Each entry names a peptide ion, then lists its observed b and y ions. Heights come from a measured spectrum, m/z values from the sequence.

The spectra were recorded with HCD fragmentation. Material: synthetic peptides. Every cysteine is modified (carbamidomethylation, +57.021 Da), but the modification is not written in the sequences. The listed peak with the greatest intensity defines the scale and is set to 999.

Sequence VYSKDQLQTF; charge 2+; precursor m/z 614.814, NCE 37
```text
• 166.086 — 999 = y1
• 263.139 — 349 = b2
• 267.134 — 911 = y2
• 350.171 — 52 = b3
• 395.193 — 40 = y3
• 417.721 — 22 = b7(2+)
• 593.293 — 161 = b5
• 636.335 — 8 = y5
• 721.352 — 268 = b6
• 834.436 — 152 = b7
• 879.457 — 32 = y7
• 962.494 — 42 = b8
• 966.489 — 145 = y8
• 1129.552 — 30 = y9
```

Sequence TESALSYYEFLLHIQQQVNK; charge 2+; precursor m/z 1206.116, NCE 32
```text
• 147.113 — 86 = y1
• 231.098 — 464 = b2
• 261.156 — 608 = y2
• 318.130 — 370 = b3
• 360.224 — 172 = y3
• 389.167 — 399 = b4
• 488.283 — 177 = y4
• 502.251 — 136 = b5
• 589.283 — 112 = b6
• 616.341 — 190 = y5
• 744.400 — 523 = y6
• 748.915 — 71 = y12(2+)
• 830.446 — 68 = y13(2+)
• 857.484 — 406 = y7
• 898.449 — 55 = b15(2+)
• 911.978 — 90 = y14(2+)
• 955.494 — 135 = y15(2+)
• 994.543 — 999 = y8
• 1012.036 — 68 = y16(2+)
• 1044.452 — 71 = b9
• 1091.071 — 86 = y18(2+)
• 1107.627 — 593 = y9
• 1220.711 — 376 = y10
• 1367.779 — 371 = y11
• 1417.689 — 50 = b12
• 1496.822 — 371 = y12
• 1554.747 — 123 = b13
• 1659.885 — 408 = y13
• 1667.832 — 59 = b14
• 1795.890 — 75 = b15
• 1822.949 — 223 = y14
• 1909.981 — 293 = y15
```

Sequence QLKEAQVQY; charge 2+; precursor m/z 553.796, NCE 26
```text
• 182.081 — 597 = y1
• 242.150 — 121 = b2
• 310.140 — 712 = y2
• 349.695 — 241 = b6(2+)
• 370.245 — 22 = b3
• 399.229 — 485 = b7(2+)
• 409.208 — 180 = y3
• 463.259 — 511 = b8(2+)
• 499.287 — 42 = b4
• 537.267 — 38 = y4
• 570.325 — 153 = b5
• 698.383 — 702 = b6
• 797.452 — 999 = b7
• 865.441 — 271 = y7
• 925.510 — 244 = b8
• 978.525 — 32 = y8
```